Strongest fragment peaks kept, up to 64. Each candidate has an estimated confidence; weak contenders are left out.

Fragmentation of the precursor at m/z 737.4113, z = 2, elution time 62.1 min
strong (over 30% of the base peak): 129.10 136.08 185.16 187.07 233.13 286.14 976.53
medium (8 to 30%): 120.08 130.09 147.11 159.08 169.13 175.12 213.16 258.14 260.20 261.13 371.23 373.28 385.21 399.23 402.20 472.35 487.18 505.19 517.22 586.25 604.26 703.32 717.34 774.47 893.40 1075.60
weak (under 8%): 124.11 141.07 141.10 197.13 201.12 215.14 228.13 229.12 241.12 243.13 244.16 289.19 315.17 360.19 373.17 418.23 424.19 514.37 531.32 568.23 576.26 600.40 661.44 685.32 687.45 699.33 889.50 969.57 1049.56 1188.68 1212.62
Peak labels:
ion	m/z
y1 +K	147.11
y2 +L	260.20
y3 +I	373.28
y4 +V	472.35
y6 +GA	600.40
y7 +S	687.45
y8 +S	774.47
y9 +D	889.50
y10 +S	976.53
y11 +V	1075.60
y12 +I	1188.68
b2 +GE	187.07
b3 +V	286.14
b4 +I	399.23
y1-H2O	129.10
y1-NH3	130.09
a2	159.08
a3	258.14
a4	371.23
internal VI-CO	185.16
internal EV-CO	201.12
internal VI	213.16
internal GAV	228.13
internal EV	229.12
internal SGAV	315.17
Proposed peptide: GEVIVSDSSGAVILK
Conf.: 0.99
Other candidates: none close
PTMs: none; Formula: C64H112N16O23; Theoretical neutral mass: 1472.8086 Da; Mass error: -0.4 ppm; Explained intensity: 54%; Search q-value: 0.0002; Protein: Lipoprotein (TDE_0626, Q73Q18); Protein positions: 441-455; Measured neutral mass: 1472.808 Da; Order not shown by the fragments: G1-E2, G10-A11
Probable second peptide in the scan: M[+15.9949]IYTSESLLEAAK/2 at m/z 736.37, with b2 261.13, y3 289.19, y4 418.23, b3 424.19, y5 531.32

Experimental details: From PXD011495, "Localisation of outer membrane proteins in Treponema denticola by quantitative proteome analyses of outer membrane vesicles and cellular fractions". Sample: Treponema denticola ATCC 35405. Recorded for this sample: strain: ATCC 35405. The protein sample was treated with trypsin for digestion. What were the spectra measured on? Q Exactive.